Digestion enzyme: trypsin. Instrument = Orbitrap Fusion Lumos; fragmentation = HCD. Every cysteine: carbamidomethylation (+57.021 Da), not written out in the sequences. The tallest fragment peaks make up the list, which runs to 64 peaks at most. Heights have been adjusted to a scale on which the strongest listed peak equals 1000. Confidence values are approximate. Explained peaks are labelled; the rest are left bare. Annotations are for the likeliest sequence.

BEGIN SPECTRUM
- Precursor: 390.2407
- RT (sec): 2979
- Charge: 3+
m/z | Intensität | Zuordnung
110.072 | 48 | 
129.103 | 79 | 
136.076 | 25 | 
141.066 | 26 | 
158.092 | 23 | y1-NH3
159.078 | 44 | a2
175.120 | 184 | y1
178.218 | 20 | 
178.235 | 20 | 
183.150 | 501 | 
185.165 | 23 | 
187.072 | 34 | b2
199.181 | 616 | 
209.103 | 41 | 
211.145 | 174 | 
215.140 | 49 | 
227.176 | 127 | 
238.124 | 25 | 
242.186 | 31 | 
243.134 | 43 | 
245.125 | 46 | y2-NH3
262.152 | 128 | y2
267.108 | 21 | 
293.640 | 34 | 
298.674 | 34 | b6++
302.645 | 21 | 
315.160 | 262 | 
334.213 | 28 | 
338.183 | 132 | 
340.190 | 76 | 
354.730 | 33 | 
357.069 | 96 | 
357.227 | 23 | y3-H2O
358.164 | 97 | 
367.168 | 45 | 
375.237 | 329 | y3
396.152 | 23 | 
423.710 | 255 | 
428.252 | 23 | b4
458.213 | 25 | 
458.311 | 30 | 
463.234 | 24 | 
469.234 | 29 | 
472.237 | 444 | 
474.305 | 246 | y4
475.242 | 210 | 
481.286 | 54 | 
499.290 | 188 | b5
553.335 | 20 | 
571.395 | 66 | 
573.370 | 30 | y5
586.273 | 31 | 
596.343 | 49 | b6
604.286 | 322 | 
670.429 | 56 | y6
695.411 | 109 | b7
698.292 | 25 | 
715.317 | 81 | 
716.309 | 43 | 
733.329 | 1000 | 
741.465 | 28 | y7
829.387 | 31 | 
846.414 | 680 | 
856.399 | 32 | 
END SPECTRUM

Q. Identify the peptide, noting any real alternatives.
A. GELKAPVVLSR [99%]

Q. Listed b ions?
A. b2, b4, b5, b6 and b7.

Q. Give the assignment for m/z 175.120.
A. Ion y1 is the peak at m/z 175.120: the last residue (R), charge 1+.

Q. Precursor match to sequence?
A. The computed m/z is 390.2398; the error is therefore +2.3 ppm.

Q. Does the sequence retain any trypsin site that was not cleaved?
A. 1; cleavage was missed after K4.